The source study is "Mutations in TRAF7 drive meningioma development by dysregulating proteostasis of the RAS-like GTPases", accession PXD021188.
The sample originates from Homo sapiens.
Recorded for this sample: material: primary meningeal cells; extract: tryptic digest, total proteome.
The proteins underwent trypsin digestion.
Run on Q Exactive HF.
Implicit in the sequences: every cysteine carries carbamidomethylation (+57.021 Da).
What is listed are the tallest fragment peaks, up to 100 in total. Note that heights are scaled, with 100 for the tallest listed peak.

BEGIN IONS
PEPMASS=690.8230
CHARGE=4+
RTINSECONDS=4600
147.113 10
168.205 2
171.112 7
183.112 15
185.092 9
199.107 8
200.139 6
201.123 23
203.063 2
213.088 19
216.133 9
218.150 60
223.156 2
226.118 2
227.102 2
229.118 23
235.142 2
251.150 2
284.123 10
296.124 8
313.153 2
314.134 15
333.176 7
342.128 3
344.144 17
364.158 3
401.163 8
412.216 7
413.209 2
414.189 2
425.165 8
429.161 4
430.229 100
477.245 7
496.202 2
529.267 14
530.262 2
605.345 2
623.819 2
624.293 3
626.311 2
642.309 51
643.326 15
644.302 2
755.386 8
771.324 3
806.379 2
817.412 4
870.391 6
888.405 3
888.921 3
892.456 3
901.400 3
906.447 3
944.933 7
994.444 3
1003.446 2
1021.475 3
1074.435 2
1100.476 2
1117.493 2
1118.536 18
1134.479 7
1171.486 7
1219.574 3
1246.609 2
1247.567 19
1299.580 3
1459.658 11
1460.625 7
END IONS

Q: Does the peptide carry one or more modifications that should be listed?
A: No, none.

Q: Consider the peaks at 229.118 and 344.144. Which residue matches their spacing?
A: A difference of 115.026 is observed; it matches aspartate (D), residue mass 115.027.

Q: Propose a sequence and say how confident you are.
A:
1) IDDPTDSKPEDWDKPEHIPDPDAK [0.99]

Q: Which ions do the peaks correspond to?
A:
147.113 → y1
218.150 → y2
333.176 → y3
430.229 → y4
642.309 → y6
755.386 → y7
892.456 → y8
1118.536 → y10
623.819 → y11²⁺
944.933 → y16²⁺
806.379 → y21³⁺
229.118 → b2
344.144 → b3
870.391 → b15²⁺
1003.446 → b17²⁺
200.139 → y2-H2O
412.216 → y4-H2O
413.209 → y4-NH3
624.293 → y6-H2O
994.444 → b17-H2O²⁺
201.123 → a2
171.112 → PT-CO internal
185.092 → DP-CO internal
199.107 → PT internal
213.088 → DP internal
216.133 → SK internal
223.156 → HI-CO internal
227.102 → PE internal
251.150 → HI internal
284.123 → PDA internal
296.124 → DPT-H2O internal
314.134 → DPT internal
342.128 → PED internal
364.158 → PEH internal
401.163 → PTDS internal
425.165 → PDPD internal
429.161 → DDPT internal
477.245 → PEHI internal
496.202 → PDPDA internal
626.311 → PTDSKP internal

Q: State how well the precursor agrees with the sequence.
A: Expected m/z 690.8213; deviation +2.4 ppm.

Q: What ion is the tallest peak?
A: Assignment for m/z 430.229: y4, i.e. the last 4 residues (PDAK), charge 1+.